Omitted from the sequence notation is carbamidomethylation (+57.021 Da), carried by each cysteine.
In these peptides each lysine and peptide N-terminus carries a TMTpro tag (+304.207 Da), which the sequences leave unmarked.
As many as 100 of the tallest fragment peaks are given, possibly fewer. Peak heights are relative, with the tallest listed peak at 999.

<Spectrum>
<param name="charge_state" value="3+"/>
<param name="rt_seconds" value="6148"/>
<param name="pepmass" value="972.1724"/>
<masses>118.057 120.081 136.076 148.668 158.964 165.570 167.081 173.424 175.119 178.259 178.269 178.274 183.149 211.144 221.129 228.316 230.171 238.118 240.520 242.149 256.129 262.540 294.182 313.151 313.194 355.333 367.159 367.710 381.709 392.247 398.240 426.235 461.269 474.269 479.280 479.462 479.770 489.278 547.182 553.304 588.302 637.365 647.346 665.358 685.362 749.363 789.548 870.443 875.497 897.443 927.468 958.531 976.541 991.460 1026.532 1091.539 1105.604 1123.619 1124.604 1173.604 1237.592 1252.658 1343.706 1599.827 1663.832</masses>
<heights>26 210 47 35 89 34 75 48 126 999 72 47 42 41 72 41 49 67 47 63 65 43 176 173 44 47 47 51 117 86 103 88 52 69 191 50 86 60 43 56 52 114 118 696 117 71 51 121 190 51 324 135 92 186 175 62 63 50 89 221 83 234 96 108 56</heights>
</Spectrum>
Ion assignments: 175.119 y1 +R, 474.269 y4 +GLE, 749.363 y7 +GAM[+15.9949], 991.460 y10 +GNA, 1237.592 y12 +FV, 392.247 b1 +S, 479.280 b2 +S, 665.358 b3 +W, 875.497 b5 +PL, 976.541 b6 +T, 1123.619 b7 +F, 1252.658 b8 +E, 685.362 y7-CH4SO, 870.443 y9-CH4SO, 927.468 y10-CH4SO, 1026.532 y11-CH4SO, 1173.604 y12-CH4SO, 1343.706 y14-CH4SO, 461.269 b2-H2O, 647.346 b3-H2O, 958.531 b6-H2O, 1105.604 b7-H2O, 637.365 a3, 238.118 internal-PSA-H2O, 242.149 internal-AGI, 256.129 internal-PSA, 313.151 internal-PSAG, 426.235 internal-PSAGI, 588.302 internal-PLTFE, 120.081 F immonium
ID: SSWPLTFEPSAGIFVGNAGAM[+15.9949]GLER
Estimated probability: 0.90
Lower-ranked matches: none
Error: +10.2 ppm; Cleavages seen: 12 of 24; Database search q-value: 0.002; Protein match: Collagen alpha-1(XV) chain (Col15a1, O35206); Position in protein: 190-214; Species: Mus musculus

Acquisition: The specimen is from Mus musculus. Sample details: material: heart. Proteolytic enzyme: trypsin. Spectra were recorded on Orbitrap Fusion Lumos using HCD fragmentation.